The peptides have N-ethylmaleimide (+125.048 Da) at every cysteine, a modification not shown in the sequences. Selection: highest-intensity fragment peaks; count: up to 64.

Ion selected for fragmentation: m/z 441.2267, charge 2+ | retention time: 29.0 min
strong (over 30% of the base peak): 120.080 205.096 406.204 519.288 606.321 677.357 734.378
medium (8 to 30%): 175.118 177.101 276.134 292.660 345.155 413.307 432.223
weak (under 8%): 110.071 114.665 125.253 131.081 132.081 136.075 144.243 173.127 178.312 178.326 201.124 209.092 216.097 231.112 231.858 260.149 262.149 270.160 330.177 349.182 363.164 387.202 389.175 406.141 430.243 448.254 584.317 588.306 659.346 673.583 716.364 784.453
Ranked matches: {"FGASIGSSR": 0.65, "FGASLGSSR": 0.35}
These differ only by I and L, which have the same mass.
Measured neutral mass: 880.439 Da
Fragment annotation (first sequence): [(175.118, "y(1) +R"), (262.149, "y(2) +S"), (349.182, "y(3) +S"), (406.204, "y(4) +G"), (519.288, "y(5) +I"), (260.149, "y(5)(2+)"), (606.321, "y(6) +S"), (677.357, "y(7) +A"), (734.378, "y(8) +G"), (205.096, "b(2) +FG"), (276.134, "b(3) +A"), (363.164, "b(4) +S"), (389.175, "y(4)-NH3"), (588.306, "y(6)-H2O"), (659.346, "y(7)-H2O"), (330.177, "y(7)-H2O(2+)"), (716.364, "y(8)-H2O"), (345.155, "b(4)-H2O"), (177.101, "a(2)"), (432.223, "parent-H2O(2+)"), (173.127, "int. SI-CO"), (201.124, "int. SI"), (216.097, "int. GAS"), (120.080, "immonium F")]

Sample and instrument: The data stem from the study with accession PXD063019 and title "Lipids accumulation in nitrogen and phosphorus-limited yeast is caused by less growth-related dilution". The study covers Yarrowia lipolytica and Rhodotorula toruloides. Sample details: strain: IFO0880; material: cells; method: label-free data-dependent acquisition, Orbitrap Fusion Lumos. Proteolysis: trypsin. Fragmentation | HCD.